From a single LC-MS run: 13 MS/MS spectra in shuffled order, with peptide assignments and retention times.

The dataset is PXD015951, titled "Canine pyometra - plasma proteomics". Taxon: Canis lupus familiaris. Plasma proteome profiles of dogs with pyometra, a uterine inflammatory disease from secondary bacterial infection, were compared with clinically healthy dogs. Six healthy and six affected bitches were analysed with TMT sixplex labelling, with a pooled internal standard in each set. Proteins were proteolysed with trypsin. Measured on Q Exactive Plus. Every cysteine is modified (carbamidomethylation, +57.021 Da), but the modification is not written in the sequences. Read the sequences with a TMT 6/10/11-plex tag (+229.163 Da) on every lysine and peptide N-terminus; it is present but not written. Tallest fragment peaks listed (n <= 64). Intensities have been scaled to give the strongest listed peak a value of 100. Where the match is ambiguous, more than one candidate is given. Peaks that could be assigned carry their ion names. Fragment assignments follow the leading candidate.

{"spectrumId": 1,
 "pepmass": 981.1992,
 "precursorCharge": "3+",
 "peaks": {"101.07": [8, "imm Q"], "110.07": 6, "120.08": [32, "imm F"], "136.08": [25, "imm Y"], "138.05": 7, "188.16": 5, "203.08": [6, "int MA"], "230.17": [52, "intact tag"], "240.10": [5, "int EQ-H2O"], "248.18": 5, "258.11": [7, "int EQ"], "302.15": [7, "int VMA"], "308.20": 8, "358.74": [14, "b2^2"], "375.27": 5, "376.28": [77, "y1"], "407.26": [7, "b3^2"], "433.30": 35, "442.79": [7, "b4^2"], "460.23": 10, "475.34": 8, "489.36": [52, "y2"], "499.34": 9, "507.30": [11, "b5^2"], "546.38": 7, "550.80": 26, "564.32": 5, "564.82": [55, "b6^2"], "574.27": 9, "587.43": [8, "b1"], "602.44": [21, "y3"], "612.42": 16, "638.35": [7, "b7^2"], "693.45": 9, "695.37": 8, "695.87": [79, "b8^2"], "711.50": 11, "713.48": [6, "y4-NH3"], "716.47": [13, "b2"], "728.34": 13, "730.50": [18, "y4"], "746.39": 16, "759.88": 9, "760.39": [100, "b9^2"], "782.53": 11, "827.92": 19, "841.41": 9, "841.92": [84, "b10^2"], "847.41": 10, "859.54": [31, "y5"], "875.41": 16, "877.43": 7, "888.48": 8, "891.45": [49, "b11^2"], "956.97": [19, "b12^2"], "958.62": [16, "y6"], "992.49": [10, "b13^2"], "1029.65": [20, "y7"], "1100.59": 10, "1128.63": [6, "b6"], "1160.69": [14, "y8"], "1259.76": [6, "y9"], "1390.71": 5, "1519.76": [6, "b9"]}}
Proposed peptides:
1) KEPAEDFDEYVMAVEQIIK (99%)
tR = 128.7 min

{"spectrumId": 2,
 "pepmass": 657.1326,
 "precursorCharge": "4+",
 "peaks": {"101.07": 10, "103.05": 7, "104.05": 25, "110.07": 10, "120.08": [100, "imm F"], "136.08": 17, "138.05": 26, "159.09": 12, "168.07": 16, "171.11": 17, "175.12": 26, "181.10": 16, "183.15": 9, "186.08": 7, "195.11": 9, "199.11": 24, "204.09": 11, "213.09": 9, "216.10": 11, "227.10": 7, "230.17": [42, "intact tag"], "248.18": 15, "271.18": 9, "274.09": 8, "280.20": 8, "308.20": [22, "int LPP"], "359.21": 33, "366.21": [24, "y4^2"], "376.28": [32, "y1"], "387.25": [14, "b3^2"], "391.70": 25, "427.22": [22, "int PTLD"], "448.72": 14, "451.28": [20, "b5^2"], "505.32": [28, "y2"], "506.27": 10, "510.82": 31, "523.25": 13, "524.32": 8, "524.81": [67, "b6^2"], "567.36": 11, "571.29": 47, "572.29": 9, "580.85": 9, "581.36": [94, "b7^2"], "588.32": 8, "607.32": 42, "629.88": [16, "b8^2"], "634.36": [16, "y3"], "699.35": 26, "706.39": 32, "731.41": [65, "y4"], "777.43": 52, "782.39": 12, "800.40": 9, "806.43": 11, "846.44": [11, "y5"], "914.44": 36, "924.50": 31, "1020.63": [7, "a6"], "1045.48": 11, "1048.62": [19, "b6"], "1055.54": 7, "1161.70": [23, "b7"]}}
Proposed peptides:
1) KADAGFLPPLPTLDPEEK (99%)
Apparently also in the isolation window: EPDQTNMFAVTSMLR (3+, m/z 657.00): 175.12 y1, 571.29 b3, 607.32 y5, 699.35 b4, 706.39 y6, 777.43 y7, 800.40 b5, 914.44 b6, 924.50 y8, 1045.48 b7, 1055.54 y9
tR = 102.2 min

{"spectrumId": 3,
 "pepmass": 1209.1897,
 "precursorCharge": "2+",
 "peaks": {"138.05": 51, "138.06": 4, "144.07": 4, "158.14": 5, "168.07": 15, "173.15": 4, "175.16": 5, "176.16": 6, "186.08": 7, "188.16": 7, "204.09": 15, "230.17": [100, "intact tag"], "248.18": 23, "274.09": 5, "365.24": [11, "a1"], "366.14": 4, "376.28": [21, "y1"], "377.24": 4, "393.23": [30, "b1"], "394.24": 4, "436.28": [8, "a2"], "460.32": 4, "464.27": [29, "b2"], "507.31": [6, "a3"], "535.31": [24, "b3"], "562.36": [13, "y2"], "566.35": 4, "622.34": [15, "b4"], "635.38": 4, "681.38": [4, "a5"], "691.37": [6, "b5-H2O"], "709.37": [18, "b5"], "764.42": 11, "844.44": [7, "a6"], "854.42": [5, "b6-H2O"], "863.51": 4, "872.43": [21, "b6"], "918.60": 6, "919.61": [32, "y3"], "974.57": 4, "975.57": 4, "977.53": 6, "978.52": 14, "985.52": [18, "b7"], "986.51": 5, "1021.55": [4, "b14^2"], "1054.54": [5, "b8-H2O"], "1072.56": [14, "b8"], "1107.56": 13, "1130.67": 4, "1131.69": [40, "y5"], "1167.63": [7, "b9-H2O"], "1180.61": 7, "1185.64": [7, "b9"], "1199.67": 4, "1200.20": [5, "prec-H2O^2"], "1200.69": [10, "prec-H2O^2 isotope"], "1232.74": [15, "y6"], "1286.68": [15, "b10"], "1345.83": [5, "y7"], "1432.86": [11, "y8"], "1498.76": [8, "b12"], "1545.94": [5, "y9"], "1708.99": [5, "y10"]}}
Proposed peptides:
1) YAASSYLSLTPDKWK (99%)
tR = 95.5 min

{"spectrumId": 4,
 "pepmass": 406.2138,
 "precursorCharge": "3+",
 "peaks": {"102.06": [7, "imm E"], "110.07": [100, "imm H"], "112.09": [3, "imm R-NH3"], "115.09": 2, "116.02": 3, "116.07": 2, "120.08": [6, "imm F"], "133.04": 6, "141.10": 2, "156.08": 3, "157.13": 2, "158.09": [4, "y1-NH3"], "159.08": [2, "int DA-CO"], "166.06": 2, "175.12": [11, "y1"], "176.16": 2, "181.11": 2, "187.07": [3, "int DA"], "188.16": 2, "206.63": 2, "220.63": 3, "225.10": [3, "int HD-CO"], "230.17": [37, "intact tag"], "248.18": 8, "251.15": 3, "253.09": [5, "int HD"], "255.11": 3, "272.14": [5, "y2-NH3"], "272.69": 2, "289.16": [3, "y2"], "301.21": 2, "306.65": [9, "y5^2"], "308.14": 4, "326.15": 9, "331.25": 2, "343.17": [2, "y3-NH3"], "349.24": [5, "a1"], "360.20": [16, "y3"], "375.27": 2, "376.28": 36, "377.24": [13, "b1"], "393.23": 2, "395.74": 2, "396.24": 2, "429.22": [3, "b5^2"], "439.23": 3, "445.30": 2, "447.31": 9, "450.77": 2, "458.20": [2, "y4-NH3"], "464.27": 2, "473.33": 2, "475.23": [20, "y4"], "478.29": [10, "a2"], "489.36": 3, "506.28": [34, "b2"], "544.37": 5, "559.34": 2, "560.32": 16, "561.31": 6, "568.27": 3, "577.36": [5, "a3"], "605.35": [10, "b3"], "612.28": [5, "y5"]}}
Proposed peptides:
1) FEVHDANR (99%)
tR = 53.3 min

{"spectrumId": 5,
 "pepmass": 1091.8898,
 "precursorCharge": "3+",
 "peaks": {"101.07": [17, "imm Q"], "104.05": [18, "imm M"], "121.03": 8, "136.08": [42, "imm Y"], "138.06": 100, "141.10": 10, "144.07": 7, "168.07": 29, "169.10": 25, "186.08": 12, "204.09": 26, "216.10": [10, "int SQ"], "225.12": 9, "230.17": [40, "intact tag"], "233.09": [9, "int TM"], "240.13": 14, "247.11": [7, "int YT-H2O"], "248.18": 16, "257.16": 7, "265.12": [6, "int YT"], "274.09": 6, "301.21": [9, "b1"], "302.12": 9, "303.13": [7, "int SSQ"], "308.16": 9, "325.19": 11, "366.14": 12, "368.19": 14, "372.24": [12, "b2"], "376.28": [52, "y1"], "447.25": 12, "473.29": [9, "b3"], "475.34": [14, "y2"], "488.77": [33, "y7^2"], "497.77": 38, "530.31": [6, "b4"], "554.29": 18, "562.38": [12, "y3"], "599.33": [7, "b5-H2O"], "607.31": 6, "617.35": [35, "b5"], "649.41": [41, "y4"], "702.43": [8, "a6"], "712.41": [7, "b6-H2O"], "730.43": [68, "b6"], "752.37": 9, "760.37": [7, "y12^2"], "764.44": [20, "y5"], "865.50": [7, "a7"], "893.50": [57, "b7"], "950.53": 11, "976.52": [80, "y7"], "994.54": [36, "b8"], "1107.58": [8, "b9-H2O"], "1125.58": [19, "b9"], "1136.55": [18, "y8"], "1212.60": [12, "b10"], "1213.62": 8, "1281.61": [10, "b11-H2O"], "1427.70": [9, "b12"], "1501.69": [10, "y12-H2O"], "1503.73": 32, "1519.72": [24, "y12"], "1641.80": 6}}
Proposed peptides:
1) AATGSLYTMSSQLTLP[+15.9949]AAQCPDDSSVK (95%)
tR = 98.3 min

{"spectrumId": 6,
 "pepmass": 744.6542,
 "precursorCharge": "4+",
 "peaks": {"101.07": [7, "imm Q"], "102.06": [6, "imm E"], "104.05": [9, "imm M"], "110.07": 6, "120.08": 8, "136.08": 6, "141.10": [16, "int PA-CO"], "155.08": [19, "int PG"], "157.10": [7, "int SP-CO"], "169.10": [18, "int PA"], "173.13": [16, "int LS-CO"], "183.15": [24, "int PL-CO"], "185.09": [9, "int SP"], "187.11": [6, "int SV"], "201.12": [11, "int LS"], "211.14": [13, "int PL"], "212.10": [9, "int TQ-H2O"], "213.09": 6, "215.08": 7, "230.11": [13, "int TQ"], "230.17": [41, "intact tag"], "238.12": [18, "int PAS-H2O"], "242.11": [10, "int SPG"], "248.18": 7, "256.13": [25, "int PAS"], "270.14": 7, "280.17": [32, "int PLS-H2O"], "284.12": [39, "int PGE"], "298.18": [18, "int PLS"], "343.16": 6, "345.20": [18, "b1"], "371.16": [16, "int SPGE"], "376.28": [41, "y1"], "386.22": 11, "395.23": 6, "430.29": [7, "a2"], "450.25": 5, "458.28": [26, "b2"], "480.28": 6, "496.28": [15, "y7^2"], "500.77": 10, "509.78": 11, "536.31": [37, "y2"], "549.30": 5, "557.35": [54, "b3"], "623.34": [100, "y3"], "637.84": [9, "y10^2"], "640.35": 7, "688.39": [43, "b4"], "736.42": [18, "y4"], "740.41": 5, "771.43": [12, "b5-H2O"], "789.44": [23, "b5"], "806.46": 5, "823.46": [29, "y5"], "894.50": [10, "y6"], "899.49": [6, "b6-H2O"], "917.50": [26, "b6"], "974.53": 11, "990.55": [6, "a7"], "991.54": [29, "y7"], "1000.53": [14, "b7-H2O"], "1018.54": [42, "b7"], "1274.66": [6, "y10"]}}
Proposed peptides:
1) DIVMTQTPLSLSVSPGEPASISCK (99%)
tR = 103.0 min

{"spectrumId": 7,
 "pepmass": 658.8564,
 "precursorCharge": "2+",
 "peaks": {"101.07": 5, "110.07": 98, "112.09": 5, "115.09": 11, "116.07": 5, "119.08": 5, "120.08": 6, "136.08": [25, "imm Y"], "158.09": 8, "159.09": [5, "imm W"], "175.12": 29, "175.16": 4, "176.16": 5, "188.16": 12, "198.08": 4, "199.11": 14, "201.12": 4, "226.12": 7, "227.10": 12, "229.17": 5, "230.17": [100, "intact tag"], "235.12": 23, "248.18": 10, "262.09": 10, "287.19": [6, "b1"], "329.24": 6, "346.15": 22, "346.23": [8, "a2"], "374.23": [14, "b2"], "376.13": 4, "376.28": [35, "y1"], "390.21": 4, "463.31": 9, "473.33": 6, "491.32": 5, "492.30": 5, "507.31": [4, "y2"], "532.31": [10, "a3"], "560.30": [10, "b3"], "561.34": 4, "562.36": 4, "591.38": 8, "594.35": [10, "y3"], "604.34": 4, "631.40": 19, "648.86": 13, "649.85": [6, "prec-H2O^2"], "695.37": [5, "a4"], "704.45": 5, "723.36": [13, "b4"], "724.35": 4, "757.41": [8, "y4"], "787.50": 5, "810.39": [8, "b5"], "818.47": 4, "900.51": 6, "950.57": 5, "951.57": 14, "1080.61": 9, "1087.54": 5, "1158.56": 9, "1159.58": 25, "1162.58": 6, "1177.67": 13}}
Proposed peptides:
1) GSWYSMK (99%)
tR = 81.3 min

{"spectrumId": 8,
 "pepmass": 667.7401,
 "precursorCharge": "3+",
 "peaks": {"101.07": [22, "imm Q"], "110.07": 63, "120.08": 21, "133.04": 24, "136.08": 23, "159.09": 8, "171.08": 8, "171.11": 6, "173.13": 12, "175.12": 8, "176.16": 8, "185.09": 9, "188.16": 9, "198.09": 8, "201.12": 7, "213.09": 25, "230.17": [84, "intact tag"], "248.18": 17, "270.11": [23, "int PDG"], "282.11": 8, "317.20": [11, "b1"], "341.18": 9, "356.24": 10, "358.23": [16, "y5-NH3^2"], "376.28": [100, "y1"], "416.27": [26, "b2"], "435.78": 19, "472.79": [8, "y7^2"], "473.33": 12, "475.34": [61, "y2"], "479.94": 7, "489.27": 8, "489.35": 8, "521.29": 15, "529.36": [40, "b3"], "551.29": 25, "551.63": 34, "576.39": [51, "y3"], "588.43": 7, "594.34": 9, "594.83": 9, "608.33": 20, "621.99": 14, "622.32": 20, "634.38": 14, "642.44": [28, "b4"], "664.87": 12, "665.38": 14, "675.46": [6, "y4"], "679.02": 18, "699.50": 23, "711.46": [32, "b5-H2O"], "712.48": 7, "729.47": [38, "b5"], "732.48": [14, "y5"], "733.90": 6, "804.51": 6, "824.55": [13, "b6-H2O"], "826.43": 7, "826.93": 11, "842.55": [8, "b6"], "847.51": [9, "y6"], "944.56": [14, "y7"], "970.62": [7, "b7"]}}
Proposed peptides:
1) SVIISIQSPDGVTVK (99%)
tR = 95.5 min

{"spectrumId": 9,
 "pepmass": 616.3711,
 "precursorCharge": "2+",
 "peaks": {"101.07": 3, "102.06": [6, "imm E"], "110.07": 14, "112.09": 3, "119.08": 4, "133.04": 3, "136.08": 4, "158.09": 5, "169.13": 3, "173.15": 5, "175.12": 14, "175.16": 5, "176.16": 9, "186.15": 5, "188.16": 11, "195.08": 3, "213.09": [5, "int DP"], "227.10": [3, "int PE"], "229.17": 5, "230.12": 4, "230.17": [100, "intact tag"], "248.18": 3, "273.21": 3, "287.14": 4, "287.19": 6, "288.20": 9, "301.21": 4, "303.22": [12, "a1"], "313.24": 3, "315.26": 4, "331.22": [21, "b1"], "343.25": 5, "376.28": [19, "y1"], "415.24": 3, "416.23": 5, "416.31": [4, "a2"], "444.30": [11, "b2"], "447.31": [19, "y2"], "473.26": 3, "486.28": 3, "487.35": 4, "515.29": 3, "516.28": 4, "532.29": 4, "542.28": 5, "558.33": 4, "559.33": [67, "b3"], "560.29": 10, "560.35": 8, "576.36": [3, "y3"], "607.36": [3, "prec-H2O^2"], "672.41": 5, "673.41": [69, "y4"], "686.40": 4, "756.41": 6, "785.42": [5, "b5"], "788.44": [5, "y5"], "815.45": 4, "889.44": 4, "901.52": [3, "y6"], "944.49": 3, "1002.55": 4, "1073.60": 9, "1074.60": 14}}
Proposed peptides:
1) TLDPEAK (99%)
tR = 66.6 min

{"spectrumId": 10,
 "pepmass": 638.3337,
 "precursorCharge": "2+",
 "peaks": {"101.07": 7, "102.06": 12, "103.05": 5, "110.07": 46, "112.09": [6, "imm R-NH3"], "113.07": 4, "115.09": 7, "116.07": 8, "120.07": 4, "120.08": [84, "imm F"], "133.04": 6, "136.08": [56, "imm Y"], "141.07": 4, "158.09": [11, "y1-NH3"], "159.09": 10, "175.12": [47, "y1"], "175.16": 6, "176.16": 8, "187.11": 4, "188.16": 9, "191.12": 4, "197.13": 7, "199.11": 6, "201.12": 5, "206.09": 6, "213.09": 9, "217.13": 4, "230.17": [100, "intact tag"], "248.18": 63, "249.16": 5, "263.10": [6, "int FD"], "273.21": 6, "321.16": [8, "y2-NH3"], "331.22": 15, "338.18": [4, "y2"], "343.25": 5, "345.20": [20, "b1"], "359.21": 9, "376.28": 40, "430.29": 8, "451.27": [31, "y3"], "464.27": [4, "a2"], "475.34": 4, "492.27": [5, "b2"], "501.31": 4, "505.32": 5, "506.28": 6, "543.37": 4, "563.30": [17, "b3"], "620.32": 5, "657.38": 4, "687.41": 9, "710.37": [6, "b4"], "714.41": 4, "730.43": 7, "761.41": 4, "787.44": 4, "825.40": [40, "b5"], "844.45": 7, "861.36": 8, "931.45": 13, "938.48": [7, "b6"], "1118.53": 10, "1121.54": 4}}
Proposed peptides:
1) DFAFDLYR (99%)
tR = 97.6 min

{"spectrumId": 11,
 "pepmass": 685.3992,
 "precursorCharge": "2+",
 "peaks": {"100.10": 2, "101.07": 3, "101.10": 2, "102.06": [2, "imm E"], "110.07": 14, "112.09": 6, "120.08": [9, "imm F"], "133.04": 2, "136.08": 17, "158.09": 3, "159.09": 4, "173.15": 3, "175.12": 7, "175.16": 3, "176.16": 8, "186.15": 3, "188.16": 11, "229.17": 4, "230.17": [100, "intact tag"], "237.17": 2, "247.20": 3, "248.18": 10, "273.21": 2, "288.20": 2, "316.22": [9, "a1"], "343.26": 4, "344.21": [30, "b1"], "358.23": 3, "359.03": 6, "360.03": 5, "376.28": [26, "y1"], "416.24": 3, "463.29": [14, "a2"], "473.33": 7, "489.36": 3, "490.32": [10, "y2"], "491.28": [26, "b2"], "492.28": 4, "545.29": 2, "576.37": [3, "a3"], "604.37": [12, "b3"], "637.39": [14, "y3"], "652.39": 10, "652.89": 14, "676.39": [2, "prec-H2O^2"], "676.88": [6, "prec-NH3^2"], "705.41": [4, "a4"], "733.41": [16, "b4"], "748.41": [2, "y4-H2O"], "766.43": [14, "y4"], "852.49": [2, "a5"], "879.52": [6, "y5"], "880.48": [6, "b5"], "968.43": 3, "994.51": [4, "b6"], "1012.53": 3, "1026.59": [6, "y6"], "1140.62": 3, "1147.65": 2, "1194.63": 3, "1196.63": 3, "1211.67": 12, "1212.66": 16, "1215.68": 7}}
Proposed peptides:
1) NFIEFNK (99%)
tR = 88.0 min

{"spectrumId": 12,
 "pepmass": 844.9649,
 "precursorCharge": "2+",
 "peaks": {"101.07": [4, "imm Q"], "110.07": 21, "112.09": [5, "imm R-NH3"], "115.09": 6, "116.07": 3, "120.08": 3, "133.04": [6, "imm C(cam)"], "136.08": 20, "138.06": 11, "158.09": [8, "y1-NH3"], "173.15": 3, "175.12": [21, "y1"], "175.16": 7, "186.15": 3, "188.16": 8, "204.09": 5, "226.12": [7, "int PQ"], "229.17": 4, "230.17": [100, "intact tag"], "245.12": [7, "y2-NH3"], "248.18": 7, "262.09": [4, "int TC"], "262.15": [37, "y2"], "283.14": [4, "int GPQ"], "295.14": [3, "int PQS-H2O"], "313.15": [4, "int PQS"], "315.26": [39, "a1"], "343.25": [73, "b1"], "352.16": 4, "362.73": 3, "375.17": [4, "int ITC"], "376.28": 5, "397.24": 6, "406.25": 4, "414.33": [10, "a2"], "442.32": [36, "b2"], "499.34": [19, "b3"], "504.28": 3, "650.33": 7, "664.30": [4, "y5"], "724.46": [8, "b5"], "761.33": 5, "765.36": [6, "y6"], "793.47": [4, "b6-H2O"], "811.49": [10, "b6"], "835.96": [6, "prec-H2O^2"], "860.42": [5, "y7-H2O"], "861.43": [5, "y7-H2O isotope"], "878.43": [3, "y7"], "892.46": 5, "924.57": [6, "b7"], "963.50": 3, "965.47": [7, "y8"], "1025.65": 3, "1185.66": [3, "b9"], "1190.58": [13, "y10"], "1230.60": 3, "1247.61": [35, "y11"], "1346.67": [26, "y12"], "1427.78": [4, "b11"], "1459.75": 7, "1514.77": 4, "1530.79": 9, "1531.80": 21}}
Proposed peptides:
1) LVGPQSITCLESR (99%)
tR = 89.2 min

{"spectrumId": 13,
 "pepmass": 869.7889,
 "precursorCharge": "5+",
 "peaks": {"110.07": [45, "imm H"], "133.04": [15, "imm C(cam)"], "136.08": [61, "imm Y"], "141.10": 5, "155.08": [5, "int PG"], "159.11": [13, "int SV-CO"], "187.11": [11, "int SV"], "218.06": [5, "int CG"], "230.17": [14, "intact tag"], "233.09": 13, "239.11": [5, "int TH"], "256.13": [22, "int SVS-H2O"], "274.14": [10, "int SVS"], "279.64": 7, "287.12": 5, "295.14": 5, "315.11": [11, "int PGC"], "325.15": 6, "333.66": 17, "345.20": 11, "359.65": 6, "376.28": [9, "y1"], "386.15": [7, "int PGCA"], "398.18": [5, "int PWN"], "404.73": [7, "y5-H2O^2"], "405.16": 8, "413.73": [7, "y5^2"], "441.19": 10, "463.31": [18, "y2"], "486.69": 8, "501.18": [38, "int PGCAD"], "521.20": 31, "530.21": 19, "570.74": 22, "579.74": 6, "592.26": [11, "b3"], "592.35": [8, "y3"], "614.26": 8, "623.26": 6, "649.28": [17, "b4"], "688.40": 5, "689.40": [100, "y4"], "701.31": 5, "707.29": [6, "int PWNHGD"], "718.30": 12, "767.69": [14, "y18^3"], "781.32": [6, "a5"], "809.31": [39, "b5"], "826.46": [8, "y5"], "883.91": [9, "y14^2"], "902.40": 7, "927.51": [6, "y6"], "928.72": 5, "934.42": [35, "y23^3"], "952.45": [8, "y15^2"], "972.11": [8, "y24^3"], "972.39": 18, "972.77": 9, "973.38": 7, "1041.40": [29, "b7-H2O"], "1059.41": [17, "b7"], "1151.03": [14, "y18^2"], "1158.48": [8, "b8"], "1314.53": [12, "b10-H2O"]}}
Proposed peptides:
1) DSCGCYSVSSVLPGCADPWNHGDTFSCTATHPESK (99%)
tR = 90.2 min